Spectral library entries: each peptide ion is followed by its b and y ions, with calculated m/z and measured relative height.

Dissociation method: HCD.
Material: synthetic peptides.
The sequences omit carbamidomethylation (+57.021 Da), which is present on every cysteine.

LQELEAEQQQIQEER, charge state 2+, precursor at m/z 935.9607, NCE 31
175.119 32 y1+
242.150 96 b2+
304.162 30 y2+
371.193 100 b3+
433.204 34 y3+
484.277 20 b4+
561.263 51 y4+
613.319 12 b5+
674.347 37 y5+
684.356 4 b6+
694.326 1 y11++
802.405 27 y6+
813.399 7 b7+
815.389 1 y13++
930.464 38 y7+
941.457 2 b8+
1058.522 43 y8+
1069.516 1 b9+
1187.565 52 y9+
1197.575 1 b10+
1258.602 63 y10+
1310.659 3 b11+
1387.645 39 y11+
1500.729 18 y12+
1629.771 14 y13+

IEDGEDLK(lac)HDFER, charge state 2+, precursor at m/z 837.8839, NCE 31
175.119 77 y1+
243.134 61 b2+
304.162 15 y2+
358.161 17 b3+
451.230 65 y3+
452.220 27 y6++
508.762 7 y7++
544.225 8 b5+
555.259 4 b9++
566.257 94 y4+
659.252 25 b6+
659.307 25 y10++
703.316 100 y5+
772.336 50 b7+
781.342 36 y12++
903.432 50 y6+
1016.516 8 y7+
1109.511 9 b9+
1131.543 20 y8+
1224.538 10 b10+
1260.585 10 y9+
1317.607 25 y10+
1371.606 1 b11+
1432.634 31 y11+
1500.649 7 b12+
1561.677 9 y12+

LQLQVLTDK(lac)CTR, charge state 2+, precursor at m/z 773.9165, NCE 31
175.119 54 y1+
242.150 100 b2+
355.234 17 b3+
483.293 4 b4+
532.774 4 y8++
582.361 1 b5+
653.345 2 y10++
717.375 7 y11++
751.340 1 y5+
1433.742 1 y11+

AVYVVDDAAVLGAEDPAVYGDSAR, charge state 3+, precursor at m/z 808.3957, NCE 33
171.113 16 b2+
175.119 12 y1+
246.156 3 y2+
333.188 20 y3+
334.176 23 b3+
433.245 14 b4+
448.215 1 y4+
468.233 9 y9++
505.237 18 y5+
532.313 3 b5+
654.297 2 y13++
668.300 43 y6+
762.367 1 b7+
767.368 19 y7+
833.404 11 b8+
838.405 15 y8+
904.441 16 b9+
935.458 100 y9+
1003.509 7 b10+
1050.485 19 y10+
1179.528 12 y11+
1250.565 6 y12+
1307.586 27 y13+
1420.670 9 y14+
1519.739 2 y15+

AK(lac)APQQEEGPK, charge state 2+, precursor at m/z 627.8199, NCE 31
147.113 17 y1+
244.166 15 y2+
272.160 100 b2+
301.187 8 y3+
343.198 39 b3+
408.198 3 y7++
430.230 6 y4+
456.725 26 y8++
492.243 11 y9++
559.272 5 y5+
568.309 2 b5+
687.331 7 y6+
815.389 6 y7+
825.410 1 b7+
912.442 80 y8+
983.479 50 y9+
1183.595 1 y10+

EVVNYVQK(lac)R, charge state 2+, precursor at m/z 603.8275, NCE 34
175.119 41 y1+
229.118 57 b2+
375.235 18 y2+
442.230 4 b4+
503.294 52 y3+
602.362 74 y4+
605.293 4 b5+
765.425 65 y5+
879.468 100 y6+
978.537 67 y7+

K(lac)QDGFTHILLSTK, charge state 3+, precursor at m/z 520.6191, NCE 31
147.113 100 y1+
168.100 3 y3++
248.160 33 y2+
251.119 20 b4++
329.182 51 b2+
335.193 58 y3+
406.255 33 y7++
443.706 58 b7++
444.209 34 b3+
448.277 31 y4+
456.779 20 y8++
500.248 50 b8++
501.230 3 b4+
530.313 4 y9++
556.790 17 b9++
558.824 36 y10++
561.361 97 y5+
613.332 11 b10++
616.338 84 y11++
648.299 7 b5+
656.848 7 b11++
674.445 59 y6+
680.367 8 y12++
707.372 10 b12++
749.346 12 b6+
811.504 25 y7+
886.405 10 b7+
912.551 13 y8+
999.489 5 b8+
1059.620 1 y9+
1112.573 1 b9+
1116.641 1 y10+

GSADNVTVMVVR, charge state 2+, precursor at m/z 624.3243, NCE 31
145.061 11 b2+
175.119 19 y1+
216.098 3 b3+
274.187 10 y2+
331.125 16 b4+
373.256 10 y3+
402.244 1 y7++
459.265 1 y8++
504.296 24 y4+
544.236 6 b6+
552.298 1 y10++
603.365 24 y5+
645.284 1 b7+
704.412 100 y6+
744.352 1 b8+
803.481 24 y7+
875.393 1 b9+
917.524 29 y8+
1032.551 15 y9+
1103.588 4 y10+

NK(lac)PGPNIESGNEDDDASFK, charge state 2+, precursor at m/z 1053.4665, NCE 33
147.113 22 y1+
294.181 17 y2+
315.166 68 b2+
381.213 24 y3+
452.250 35 y4+
567.277 20 y5+
682.304 17 y6+
797.331 15 y7+
819.350 28 y15++
896.387 100 y17++
1097.438 35 y10+
1184.470 64 y11+
1313.513 65 y12+
1694.714 13 y16+
1791.767 51 y17+